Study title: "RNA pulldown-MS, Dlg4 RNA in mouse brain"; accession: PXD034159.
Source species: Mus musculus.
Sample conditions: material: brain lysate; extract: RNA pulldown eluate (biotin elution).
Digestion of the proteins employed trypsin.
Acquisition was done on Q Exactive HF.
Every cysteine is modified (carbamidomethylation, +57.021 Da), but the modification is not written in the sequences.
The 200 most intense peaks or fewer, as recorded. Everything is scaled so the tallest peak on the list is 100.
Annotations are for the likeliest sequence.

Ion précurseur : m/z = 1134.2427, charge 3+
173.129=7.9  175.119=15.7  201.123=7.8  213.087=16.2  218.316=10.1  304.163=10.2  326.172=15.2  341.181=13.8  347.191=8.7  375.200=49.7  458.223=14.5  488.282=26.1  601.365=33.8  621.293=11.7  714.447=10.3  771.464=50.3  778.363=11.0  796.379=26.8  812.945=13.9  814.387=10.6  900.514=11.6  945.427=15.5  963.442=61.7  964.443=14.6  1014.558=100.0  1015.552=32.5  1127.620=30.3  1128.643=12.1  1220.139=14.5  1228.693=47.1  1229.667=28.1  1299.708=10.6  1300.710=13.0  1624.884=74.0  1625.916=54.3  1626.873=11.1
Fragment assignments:
| m/z | ion |
|---|---|
| 173.129 | a2 |
| 175.119 | y1 |
| 201.123 | b2 |
| 213.087 | internal PD |
| 304.163 | y2 |
| 326.172 | internal LPD |
| 375.200 | y3 |
| 458.223 | b4 |
| 488.282 | y4 |
| 601.365 | y5 |
| 621.293 | b5 |
| 714.447 | y6 |
| 771.464 | y7 |
| 812.945 | y15^2+ |
| 900.514 | y8 |
| 945.427 | b8-18 |
| 963.442 | b8 |
| 964.443 | b8 13C |
| 1014.558 | y9 |
| 1015.552 | y9 13C |
| 1127.620 | y10 |
| 1228.693 | y11 |
| 1299.708 | y12 |
| 1300.710 | y12 13C |
| 1624.884 | y15 |
Call: SLEQYDQVPDGVSGTSLPDLATLNEGILLAER
Posterior probability: 99%
Runners-up: none close
Modified residues: none | Formula: C147H238N38O54 | Calculated mass: 3399.7046 Da | Mass error: +0.5 ppm | Protein match: Epidermal growth factor receptor substrate 15-like 1 (Eps15l1, Q60902) | Organism: Mus musculus | Precursor neutral mass: 3399.706 Da